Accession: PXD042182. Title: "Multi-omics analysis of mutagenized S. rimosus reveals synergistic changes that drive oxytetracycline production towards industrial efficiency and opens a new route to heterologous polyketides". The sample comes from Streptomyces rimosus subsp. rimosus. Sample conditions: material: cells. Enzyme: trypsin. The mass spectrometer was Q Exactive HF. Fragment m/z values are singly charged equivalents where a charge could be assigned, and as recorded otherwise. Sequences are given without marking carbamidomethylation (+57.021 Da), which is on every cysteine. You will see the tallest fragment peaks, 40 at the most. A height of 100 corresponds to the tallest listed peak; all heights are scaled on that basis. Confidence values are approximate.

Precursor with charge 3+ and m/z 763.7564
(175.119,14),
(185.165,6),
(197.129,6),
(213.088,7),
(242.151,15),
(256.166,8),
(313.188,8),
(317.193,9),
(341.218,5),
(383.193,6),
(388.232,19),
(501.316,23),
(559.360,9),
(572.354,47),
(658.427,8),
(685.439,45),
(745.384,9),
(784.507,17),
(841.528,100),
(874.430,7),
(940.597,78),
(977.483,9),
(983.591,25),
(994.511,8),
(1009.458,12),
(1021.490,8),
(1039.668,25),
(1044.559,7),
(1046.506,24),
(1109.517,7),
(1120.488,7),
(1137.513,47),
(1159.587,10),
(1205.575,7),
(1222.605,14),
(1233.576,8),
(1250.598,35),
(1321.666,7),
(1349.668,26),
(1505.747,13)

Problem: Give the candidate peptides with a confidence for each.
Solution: GALAGELHNNCLVVGVLALAAAR
Confidence: confident
Alternatives: -

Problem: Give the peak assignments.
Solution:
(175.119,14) y1,
(185.165,6) none,
(197.129,6) none,
(213.088,7) none,
(242.151,15) b3,
(256.166,8) internal ALA,
(313.188,8) b4,
(317.193,9) y3,
(341.218,5) internal GVLA,
(383.193,6) none,
(388.232,19) y4,
(501.316,23) y5,
(559.360,9) none,
(572.354,47) y6,
(658.427,8) none,
(685.439,45) y7,
(745.384,9) none,
(784.507,17) y8,
(841.528,100) y9,
(874.430,7) none,
(940.597,78) y10,
(977.483,9) b10,
(983.591,25) none,
(994.511,8) none,
(1009.458,12) none,
(1021.490,8) none,
(1039.668,25) y11,
(1044.559,7) none,
(1046.506,24) none,
(1109.517,7) a11,
(1120.488,7) b11-17,
(1137.513,47) b11,
(1159.587,10) none,
(1205.575,7) none,
(1222.605,14) a12,
(1233.576,8) b12-17,
(1250.598,35) b12,
(1321.666,7) a13,
(1349.668,26) b13,
(1505.747,13) b15

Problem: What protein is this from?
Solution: ADP-ribose pyrophosphatase (nudF2, A0ABY3ZEH9), residues 164 to 186.

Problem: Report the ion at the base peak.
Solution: mz=841.528; ion=y9; description=the last 9 residues (GVLALAAAR), charge 1+

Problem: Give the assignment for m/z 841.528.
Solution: m/z: 841.528 | Ion: y9 | Description: the last 9 residues (GVLALAAAR), charge 1+